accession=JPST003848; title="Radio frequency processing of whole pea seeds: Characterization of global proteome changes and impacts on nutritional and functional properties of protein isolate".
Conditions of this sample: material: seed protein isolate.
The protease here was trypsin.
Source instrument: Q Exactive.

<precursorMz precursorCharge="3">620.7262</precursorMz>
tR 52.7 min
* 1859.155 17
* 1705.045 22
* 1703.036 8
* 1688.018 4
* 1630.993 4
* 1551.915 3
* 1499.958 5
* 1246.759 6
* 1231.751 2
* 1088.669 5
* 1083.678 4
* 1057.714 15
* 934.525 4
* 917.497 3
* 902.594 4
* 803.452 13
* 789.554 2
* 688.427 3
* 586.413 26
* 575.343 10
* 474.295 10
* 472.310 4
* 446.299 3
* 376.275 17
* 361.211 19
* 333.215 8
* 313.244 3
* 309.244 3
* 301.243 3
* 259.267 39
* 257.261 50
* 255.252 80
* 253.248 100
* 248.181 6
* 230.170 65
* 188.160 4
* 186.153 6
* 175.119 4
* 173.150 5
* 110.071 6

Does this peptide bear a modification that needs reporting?
Yes; a TMT 6/10/11-plex tag on the N-terminus, a TMT 6/10/11-plex tag on K7 and a TMT 6/10/11-plex tag on K10.

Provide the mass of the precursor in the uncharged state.
Applying (m/z − 1.00728) × 3 yields 1859.157 Da.

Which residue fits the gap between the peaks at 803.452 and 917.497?
The match is asparagine (N): gap 114.045, residue mass 114.043.

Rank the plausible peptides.
(tmt)-MITIDNK(tmt)PIK(tmt)
Probability: 0.99

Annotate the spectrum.
ion	m/z
cleaved tag	230.170
y3	586.413
b1	361.211
y1	376.275
y5	1057.714
b5	803.452
b3	575.343
b2	474.295
a1	333.215
y9	1499.958
b6	917.497
a2	446.299
b4	688.427

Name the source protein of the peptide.
Ras- protein RABB1c (KIW84_014713, A0A9D5GZL6, Pisum sativum), residues 121 to 130.

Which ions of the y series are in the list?
y1, y3, y5 and y9.

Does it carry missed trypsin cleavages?
None.

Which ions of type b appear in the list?
b1, b2, b3, b4, b5 and b6.